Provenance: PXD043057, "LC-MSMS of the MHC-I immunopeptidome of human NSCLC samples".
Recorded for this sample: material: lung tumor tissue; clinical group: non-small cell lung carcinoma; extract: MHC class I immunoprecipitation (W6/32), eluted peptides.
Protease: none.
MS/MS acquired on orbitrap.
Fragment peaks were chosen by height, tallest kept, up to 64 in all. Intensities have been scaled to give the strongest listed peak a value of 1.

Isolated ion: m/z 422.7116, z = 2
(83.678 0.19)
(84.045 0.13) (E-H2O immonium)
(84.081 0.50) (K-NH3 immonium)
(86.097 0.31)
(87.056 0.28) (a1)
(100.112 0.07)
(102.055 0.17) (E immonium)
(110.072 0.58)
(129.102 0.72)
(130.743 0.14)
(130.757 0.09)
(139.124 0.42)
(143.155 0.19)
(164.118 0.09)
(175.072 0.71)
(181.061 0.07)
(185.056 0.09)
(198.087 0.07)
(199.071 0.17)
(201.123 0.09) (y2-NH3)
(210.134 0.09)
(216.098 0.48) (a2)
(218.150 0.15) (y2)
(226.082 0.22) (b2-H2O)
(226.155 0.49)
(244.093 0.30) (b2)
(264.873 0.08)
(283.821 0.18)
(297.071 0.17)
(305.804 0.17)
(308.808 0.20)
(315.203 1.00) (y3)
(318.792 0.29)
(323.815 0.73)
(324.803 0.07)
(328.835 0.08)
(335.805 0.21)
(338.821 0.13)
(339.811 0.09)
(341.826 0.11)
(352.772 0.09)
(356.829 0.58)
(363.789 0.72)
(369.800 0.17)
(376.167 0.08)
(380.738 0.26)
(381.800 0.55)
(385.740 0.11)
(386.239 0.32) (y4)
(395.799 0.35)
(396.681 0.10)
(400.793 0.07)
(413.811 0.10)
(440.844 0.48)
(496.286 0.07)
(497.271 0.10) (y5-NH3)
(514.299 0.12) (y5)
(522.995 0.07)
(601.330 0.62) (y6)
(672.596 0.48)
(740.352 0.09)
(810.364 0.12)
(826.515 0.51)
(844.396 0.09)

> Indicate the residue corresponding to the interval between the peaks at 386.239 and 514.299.
Between the peaks lies a gap of 128.060, matching glutamine (Q), for which the residue mass is 128.059.

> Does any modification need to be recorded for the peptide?
No modification to report.

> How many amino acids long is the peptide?
Its length is 8 residues.

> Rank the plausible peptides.
NESQAPKA
Certainty: 0.99